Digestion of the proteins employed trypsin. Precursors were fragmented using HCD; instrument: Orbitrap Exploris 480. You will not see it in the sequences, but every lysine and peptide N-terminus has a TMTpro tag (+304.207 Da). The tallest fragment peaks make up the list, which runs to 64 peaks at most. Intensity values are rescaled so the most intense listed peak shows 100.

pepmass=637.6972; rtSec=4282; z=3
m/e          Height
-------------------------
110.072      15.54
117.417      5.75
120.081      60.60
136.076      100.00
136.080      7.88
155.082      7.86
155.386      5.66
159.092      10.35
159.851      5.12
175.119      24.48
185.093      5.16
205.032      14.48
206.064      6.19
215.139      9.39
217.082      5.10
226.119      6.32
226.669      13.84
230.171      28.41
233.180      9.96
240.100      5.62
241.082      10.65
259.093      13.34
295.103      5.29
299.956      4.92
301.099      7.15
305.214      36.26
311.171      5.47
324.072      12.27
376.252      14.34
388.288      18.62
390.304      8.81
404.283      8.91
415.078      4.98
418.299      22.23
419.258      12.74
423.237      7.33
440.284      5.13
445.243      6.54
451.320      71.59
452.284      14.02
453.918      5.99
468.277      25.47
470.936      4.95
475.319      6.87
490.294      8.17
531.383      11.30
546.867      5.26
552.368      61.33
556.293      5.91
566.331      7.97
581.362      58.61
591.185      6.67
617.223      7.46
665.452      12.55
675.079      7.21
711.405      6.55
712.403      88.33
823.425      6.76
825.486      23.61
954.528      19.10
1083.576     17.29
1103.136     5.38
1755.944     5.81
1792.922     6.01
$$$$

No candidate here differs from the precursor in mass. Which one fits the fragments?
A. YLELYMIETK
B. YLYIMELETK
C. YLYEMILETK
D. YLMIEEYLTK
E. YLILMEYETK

Option D: YLMIEEYLTK.

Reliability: secure, 99%
Annotated peaks: 451.320 -> y(1) +K; 552.368 -> y(2) +T; 665.452 -> y(3) +L; 468.277 -> b(1) +Y; 581.362 -> b(2) +L; 712.403 -> b(3) +M; 825.486 -> b(4) +I; 954.528 -> b(5) +E; 1083.576 -> b(6) +E; 440.284 -> a(1); 215.139 -> internal LT; 241.082 -> internal EE-H2O; 259.093 -> internal EE; 136.076 -> immonium Y; 305.214 -> whole tag